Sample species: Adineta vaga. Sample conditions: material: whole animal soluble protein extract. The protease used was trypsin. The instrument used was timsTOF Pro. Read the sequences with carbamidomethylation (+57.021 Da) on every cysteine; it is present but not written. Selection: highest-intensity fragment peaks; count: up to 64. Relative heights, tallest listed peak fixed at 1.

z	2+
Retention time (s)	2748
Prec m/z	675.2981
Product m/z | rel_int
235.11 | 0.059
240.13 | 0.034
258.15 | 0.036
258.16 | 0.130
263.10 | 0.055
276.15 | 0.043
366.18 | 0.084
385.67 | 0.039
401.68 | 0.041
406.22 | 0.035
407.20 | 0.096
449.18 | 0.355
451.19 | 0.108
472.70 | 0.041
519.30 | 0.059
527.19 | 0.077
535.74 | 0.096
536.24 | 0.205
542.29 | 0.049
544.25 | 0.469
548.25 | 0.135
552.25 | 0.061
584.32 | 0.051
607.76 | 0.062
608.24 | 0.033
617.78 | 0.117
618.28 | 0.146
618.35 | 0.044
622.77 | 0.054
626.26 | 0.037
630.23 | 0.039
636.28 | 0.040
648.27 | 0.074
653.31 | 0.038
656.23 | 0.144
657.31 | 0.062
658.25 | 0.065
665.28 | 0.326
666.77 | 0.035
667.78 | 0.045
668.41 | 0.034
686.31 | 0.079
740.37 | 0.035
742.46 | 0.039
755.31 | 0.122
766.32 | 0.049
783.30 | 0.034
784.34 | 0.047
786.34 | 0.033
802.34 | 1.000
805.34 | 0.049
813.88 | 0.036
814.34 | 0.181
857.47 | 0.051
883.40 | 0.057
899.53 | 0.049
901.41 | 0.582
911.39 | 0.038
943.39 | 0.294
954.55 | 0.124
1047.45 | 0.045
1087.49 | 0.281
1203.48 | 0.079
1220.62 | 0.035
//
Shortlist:
1) DFWVHEEMEK, very strong, 99%
Calculated monoisotopic mass: 1348.5758 Da
Precursor mass error: +4.3 ppm
Share of listed intensity explained: 70%
Cleavages seen: 9 of 9
Protein: Acetyl-coenzyme A synthetase (EDS130_LOCUS7345, A0A813W260)
Residues the ladder does not order: none
Peaks accounted for: 276.15 (y2 +EK), 407.20 (y3 +M), 536.24 (y4 +E), 665.28 (y5 +E), 802.34 (y6 +H), 401.68 (y6 2+), 901.41 (y7 +V), 1087.49 (y8 +W), 544.25 (y8 2+), 617.78 (y9 2+ +F), 263.10 (b2 +DF), 449.18 (b3 +W), 548.25 (b4 +V), 814.34 (b6 +HE), 943.39 (b7 +E), 1203.48 (b9 +ME), 258.15 (y2-H2O), 784.34 (y6-H2O), 883.40 (y7-H2O), 535.74 (y8-NH3 2+), 235.11 (a2), 666.77 (p-NH3 2+), 366.18 (int VHE), 527.19 (int HEEM), 552.25 (int WVHE), 618.28 (y9 2+ isotope)